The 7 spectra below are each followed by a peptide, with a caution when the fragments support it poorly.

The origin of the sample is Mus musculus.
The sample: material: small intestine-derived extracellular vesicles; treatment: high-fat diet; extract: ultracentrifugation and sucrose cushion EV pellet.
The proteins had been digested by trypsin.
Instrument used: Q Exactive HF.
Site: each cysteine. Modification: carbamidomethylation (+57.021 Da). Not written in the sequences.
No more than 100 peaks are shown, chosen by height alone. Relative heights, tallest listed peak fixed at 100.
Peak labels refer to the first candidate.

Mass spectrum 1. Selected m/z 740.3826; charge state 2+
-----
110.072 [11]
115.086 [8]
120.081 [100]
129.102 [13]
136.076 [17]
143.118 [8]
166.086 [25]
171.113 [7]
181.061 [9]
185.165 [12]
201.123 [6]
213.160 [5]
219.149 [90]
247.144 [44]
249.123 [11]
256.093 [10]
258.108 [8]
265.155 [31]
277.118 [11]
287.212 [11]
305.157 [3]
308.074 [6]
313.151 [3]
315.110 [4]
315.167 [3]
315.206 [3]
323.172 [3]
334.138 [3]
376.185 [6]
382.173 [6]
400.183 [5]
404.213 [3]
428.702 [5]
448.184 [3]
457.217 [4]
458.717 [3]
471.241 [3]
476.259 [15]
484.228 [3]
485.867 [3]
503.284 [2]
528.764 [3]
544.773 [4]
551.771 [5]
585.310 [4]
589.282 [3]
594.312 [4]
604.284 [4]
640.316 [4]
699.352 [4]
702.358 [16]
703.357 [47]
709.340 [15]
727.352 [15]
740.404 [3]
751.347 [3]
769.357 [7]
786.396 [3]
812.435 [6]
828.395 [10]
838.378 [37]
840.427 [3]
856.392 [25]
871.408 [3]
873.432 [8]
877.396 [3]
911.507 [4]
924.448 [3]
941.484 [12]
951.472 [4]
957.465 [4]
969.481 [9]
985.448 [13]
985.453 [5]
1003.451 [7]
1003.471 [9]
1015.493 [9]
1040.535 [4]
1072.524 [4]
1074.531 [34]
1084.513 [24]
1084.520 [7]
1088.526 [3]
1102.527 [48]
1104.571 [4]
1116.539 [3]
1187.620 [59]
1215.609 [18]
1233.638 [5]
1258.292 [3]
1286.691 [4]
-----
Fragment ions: no assignments
Leading candidate: no peptide assigned
Neutral mass: 1478.751 Da

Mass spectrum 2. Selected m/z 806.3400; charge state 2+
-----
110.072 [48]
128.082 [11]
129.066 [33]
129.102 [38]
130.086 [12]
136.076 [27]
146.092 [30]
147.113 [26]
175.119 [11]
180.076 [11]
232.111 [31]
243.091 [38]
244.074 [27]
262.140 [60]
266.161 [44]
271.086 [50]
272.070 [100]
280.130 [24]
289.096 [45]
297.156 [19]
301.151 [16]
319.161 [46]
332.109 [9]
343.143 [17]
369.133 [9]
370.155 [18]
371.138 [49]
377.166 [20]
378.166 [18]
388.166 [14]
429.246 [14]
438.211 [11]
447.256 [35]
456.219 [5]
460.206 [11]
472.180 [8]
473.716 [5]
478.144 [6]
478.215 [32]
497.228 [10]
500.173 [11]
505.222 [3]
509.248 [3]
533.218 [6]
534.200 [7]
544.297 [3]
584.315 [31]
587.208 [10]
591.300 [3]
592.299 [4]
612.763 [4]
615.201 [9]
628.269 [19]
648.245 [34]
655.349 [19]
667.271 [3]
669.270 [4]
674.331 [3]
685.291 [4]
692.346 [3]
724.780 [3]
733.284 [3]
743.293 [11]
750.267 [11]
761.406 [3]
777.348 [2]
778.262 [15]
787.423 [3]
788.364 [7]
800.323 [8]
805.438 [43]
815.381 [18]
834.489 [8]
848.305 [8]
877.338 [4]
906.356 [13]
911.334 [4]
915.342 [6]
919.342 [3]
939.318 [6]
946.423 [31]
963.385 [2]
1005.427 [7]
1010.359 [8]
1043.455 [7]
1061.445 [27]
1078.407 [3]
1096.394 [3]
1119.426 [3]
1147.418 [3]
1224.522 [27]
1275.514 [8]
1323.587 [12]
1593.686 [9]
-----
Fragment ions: 272.070 = b2-NH3; 262.140 = y2; 271.086 = b2-H2O; 371.138 = b3-NH3; 110.072 = immonium H; 319.161 = y3; 289.096 = b2; 266.161 = int(HK); 129.102 = y1-H2O; 447.256 = y4; 648.245 = b5-H2O; 946.423 = y8; 584.315 = y5; 1224.522 = y10; 136.076 = immonium Y; 1061.445 = y9; 147.113 = y1; 655.349 = y6; 815.381 = y7; 378.166 = int(VYD); 370.155 = b3-H2O; 301.151 = y3-H2O; 429.246 = y4-H2O; 388.166 = b3; 1323.587 = y11; 130.086 = y1-NH3; 500.173 = int(MCAH); 438.211 = int(HKGD); 497.228 = int(CAHK); 369.133 = int(CAH); 1010.359 = b8-H2O; 1275.514 = b10-H2O; 534.200 = b4-NH3; 939.318 = b7-H2O; 533.218 = b4-H2O; 478.144 = int(DMCA); 473.716 = y8++; 612.763 = y10++; 733.284 = b12++; 1147.418 = b9-H2O; 724.780 = b12-NH3++
Leading candidate: QCVYDMCAHKGDK
Match confidence: 0.99
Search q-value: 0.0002 | Organism: Mus musculus | Neutral mass: 1610.665 Da

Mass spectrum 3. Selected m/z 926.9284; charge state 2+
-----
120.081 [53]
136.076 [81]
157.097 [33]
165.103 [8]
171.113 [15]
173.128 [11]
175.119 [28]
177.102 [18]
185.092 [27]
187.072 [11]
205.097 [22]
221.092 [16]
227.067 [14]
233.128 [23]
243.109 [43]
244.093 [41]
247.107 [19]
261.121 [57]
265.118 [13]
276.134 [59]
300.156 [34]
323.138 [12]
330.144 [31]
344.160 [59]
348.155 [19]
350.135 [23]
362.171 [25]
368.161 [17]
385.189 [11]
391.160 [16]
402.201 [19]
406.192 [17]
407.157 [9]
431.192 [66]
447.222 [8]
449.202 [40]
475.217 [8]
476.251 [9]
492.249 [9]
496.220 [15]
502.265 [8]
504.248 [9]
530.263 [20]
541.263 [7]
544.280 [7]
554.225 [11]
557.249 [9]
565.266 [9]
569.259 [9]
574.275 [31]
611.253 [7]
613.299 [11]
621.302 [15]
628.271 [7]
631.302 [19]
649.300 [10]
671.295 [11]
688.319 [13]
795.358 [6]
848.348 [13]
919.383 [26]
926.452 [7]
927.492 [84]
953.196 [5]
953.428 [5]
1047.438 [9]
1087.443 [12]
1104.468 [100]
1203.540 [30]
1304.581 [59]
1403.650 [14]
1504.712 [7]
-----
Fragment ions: no assignments
Leading candidate: none found
Neutral mass: 1851.842 Da

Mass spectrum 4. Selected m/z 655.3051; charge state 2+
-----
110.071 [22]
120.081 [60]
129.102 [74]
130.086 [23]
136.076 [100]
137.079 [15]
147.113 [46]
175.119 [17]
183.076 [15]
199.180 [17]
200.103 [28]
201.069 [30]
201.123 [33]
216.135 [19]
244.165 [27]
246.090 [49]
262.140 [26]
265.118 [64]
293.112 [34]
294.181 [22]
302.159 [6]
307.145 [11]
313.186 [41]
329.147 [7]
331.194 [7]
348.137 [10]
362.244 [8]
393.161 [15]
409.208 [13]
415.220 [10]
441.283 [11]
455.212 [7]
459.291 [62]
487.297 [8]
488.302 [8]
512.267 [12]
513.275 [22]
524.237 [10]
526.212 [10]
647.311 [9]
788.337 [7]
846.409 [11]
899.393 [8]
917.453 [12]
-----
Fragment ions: 129.102 = y1-H2O; 459.291 = y4; 120.081 = immonium F; 246.090 = b2; 147.113 = y1; 313.186 = int(PSK); 130.086 = y1-NH3; 393.161 = b3; 917.453 = y8; 846.409 = y7; 441.283 = y4-H2O; 362.244 = y3
Leading candidate: MNFAEEEPSKK
Match confidence: 0.75
Neutral mass: 1308.596 Da

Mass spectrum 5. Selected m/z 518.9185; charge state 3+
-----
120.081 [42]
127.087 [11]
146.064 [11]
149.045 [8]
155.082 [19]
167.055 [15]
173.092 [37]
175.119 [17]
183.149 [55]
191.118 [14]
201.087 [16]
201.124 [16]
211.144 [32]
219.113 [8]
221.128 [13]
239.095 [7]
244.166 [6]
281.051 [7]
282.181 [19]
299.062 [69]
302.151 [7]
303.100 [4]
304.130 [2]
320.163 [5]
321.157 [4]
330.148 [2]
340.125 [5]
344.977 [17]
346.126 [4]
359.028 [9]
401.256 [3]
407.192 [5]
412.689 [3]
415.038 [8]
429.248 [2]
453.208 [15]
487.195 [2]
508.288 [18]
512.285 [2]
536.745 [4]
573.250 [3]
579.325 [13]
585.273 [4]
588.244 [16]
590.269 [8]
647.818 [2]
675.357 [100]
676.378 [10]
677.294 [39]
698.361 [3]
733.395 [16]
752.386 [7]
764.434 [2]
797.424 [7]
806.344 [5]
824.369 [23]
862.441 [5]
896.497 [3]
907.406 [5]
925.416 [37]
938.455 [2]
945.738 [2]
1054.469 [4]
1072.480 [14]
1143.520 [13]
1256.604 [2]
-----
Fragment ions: no assignments
Leading candidate: not identified
Neutral mass: 1553.734 Da

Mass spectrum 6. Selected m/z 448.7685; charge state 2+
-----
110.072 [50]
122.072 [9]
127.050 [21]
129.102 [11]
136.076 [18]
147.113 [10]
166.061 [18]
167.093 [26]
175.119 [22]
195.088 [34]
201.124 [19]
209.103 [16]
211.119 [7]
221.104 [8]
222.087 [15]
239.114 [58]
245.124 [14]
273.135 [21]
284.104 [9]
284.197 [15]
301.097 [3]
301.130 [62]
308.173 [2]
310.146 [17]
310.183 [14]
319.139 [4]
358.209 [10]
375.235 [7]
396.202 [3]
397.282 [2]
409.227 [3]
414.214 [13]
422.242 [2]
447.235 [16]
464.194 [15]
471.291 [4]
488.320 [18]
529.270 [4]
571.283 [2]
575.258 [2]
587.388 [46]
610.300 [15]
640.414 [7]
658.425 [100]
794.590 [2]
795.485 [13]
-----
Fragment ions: no assignments
Leading candidate: unassigned
Neutral mass: 895.522 Da

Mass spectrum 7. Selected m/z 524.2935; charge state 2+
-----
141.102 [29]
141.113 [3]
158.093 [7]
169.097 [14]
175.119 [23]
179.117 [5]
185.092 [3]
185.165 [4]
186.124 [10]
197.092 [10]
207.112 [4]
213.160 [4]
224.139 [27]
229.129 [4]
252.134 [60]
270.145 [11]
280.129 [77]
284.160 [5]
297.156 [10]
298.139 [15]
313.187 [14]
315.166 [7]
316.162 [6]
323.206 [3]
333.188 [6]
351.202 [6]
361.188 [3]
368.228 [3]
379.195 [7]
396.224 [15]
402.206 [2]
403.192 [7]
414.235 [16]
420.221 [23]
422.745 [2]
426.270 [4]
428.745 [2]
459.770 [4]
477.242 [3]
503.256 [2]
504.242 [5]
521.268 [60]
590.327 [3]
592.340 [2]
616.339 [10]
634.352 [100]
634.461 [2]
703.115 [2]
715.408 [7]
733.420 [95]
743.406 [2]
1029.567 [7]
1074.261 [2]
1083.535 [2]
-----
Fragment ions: no assignments
Leading candidate: unknown
Neutral mass: 1046.572 Da